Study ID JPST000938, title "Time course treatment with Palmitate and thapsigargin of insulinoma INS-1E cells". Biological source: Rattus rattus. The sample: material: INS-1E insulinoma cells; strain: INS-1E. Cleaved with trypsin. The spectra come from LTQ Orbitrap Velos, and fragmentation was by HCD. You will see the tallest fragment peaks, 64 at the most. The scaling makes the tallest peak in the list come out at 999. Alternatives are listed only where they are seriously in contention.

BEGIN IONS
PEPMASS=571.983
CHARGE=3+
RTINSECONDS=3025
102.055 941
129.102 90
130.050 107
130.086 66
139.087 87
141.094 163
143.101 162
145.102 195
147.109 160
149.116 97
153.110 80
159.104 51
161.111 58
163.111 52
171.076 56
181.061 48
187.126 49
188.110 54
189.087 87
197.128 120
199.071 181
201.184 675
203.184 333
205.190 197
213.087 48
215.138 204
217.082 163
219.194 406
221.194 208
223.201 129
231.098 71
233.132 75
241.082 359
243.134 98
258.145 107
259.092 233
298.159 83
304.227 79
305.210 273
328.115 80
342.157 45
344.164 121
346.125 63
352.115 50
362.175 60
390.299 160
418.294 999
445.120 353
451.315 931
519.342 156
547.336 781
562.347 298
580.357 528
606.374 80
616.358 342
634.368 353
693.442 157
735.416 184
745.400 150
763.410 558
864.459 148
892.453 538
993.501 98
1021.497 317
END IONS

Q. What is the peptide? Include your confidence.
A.
* [+304.2054]-LESEEELEK[+304.2054]: 0.99

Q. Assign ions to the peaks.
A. 102.06 is Imm-E, 189.09 is ES-CO internal, 199.07 is ES-H2O internal, 215.14 is EL-CO internal, 217.08 is ES internal, 231.10 is EE-CO internal, 241.08 is EE-H2O internal, 243.13 is EL internal, 259.09 is EE internal, 305.21 is intact tag, 328.12 is ESE-H2O internal, 346.13 is ESE internal, 390.30 is a1, 418.29 is b1, 451.32 is y1, 519.34 is a2, 547.34 is b2, 562.35 is y2-H2O, 580.36 is y2, 606.37 is a3, 616.36 is b3-H2O, 634.37 is b3, 693.44 is y3, 735.42 is a4, 745.40 is b4-H2O, 763.41 is b4, 864.46 is a5, 892.45 is b5, 993.50 is a6, 1021.50 is b6

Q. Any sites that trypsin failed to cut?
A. None.

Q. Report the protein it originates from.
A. Metaxin-1 (Mtx1, A0A0G2JU49, Rattus norvegicus), residues 314 to 322 (shared; other genes: 1).

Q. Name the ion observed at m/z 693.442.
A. m/z 693.442 is labelled y3, which refers to the last 3 residues (LEK), charge 1+.